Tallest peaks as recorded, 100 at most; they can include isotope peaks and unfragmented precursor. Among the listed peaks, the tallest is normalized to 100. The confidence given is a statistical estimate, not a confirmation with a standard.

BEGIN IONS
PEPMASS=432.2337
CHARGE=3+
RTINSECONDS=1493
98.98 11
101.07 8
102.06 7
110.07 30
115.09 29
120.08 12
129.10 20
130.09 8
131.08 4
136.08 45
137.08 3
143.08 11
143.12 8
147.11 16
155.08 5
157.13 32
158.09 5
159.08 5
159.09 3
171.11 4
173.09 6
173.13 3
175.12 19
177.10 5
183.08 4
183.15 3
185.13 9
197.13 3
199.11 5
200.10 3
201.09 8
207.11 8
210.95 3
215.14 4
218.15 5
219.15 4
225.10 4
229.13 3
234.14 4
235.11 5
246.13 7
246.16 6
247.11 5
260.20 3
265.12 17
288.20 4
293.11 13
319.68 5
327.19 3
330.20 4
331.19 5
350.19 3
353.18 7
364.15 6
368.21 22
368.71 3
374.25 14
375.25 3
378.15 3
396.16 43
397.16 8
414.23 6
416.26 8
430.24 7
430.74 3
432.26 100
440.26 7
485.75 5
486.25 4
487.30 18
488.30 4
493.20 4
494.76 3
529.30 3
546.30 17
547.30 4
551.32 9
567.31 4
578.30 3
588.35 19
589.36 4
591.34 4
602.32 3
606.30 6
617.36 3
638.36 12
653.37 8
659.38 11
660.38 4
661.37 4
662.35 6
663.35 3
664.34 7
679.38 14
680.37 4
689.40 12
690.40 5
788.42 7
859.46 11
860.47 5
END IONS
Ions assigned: 101.07 imm Q, 110.07 imm H, 158.09 y1-NH3, 175.12 y1, 225.10 b2, 247.11 b5^2, 288.20 y2, 378.15 b4-H2O, 396.16 b4, 397.16 b4 M+1, 414.23 int(TAQI), 416.26 y3, 487.30 y4, 488.30 y4 M+1, 578.30 a6, 588.35 y5, 589.36 y5 M+1, 606.30 b6, 689.40 y6, 690.40 y6 M+1
Plausible peptides:
- HSNGPLTTAQIR [very strong, 99%]
Mods: none
Monoisotopic mass: 1293.6789 Da
Matched intensity: 23%
Cleavages seen: 9 of 11
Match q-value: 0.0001
Species: Toxoplasma gondii
Observed mass: 1293.679 Da

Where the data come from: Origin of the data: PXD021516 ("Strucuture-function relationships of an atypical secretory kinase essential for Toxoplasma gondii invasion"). Taxon: Toxoplasma gondii GT1. Protease: trypsin. Recorded on Q Exactive Plus.